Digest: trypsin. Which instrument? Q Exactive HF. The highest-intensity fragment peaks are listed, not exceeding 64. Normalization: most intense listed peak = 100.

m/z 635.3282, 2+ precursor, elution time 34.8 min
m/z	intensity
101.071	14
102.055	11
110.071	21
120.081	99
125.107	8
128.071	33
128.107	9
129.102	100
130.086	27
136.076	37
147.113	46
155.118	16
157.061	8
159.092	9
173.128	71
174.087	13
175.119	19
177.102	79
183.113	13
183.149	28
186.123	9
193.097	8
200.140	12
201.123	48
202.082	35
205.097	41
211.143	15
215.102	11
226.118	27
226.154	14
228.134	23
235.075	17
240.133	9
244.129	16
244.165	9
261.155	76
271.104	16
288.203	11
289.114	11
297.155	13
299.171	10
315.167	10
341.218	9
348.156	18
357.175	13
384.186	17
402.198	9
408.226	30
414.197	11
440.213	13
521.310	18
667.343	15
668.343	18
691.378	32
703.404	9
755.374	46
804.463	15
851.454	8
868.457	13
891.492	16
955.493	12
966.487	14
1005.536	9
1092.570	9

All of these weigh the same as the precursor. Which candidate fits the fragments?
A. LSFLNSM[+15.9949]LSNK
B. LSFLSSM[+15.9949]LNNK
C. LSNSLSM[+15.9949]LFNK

C fits best. b and y ions with a match: 3 for A, 3 for B and 11 for C.

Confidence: 99%
Assigned peaks: 120.081: imm. F; 129.102: y1-H2O; 130.086: y1-NH3; 147.113: y1; 173.128: a2; 174.087: int SN-CO; 183.113: b2-H2O; 201.123: b2; 202.082: int SN; 235.075: int SM[+15.9949]; 244.129: y2-NH3; 261.155: y2; 271.104: int SNS-H2O; 289.114: int SNS; 297.155: b3-H2O; 315.167: b3; 348.156: int LSM[+15.9949]; 384.186: b4-H2O; 402.198: b4; 408.226: y3; 521.310: y4; 668.343: y5; 691.378: y6-CH4SO; 755.374: y6; 804.463: y7-CH4SO; 868.457: y7; 891.492: y8-CH4SO; 955.493: y8; 1005.536: y9-CH4SO; 1092.570: y10-CH4SO